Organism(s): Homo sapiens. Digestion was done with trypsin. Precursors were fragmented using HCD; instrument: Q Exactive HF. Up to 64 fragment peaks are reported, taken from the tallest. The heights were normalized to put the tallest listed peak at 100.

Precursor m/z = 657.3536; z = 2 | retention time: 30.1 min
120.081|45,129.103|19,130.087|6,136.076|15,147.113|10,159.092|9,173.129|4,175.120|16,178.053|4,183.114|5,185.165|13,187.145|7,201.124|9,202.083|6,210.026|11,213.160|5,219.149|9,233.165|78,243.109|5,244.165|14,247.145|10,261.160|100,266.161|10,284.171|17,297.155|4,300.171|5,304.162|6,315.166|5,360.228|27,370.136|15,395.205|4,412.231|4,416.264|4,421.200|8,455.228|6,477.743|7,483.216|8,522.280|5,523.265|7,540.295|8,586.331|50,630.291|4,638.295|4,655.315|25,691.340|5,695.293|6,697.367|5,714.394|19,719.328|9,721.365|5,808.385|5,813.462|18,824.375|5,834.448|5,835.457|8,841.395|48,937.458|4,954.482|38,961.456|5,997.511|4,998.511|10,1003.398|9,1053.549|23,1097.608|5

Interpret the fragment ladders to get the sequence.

The uncharged mass of the precursor at m/z 657.3536 (2+) is 1312.693 Da.

With water plus a proton (19.018) as the starting point, the y ladder from the C-terminus reads:
y1 147.113: +128.095 = K
y2 284.171: +137.058 = H
y3 412.231: +128.060 = Q
y5 655.315: +243.084 = a gap that fits D + Q, or E + N, or G + W (order open)
y6 841.395: +186.080 = W
y7 954.482: +113.087 = L/I
y8 1053.549: +99.067 = V
Delta mass, final y ion to intact peptide (MH+): 260.15 = a gap that fits F + L/I (order open)

The b-ion series, read from the N-terminus, with a start of 1.007 (one proton):
b2 261.160: +260.153 = a gap that fits F + L/I (order open)
b3 360.228: +99.068 = V

Partial sequence: <gap 260.153>VLW<gap 243.084>QHK. Any L could be I.

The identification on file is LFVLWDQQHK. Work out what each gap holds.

LF weighs 260.152, for the gap of 260.153.
DQ weighs 243.086, for the gap of 243.084.
Its calculated mass is 1312.693 Da, and the precursor gives 1312.693.

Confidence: high
Fragment ions: {"y1": 147.113, "y2": 284.171, "y3": 412.231, "y5": 655.315, "y6": 841.395, "y6(2+)": 421.200, "y7": 954.482, "y7(2+)": 477.743, "y8": 1053.549, "b2": 261.160, "b3": 360.228, "y1-H2O": 129.103, "y1-NH3": 130.087, "y2-H2O": 266.161, "y3-NH3": 395.205, "y4-H2O": 522.280, "y4-NH3": 523.265, "y5-NH3": 638.295, "y6-NH3": 824.375, "y7-NH3": 937.458, "a2": 233.165, "internal VL-CO": 185.165, "internal VL": 213.160, "internal FV-CO": 219.149, "internal FV": 247.145, "internal LW": 300.171, "F immonium": 120.081, "W immonium": 159.092}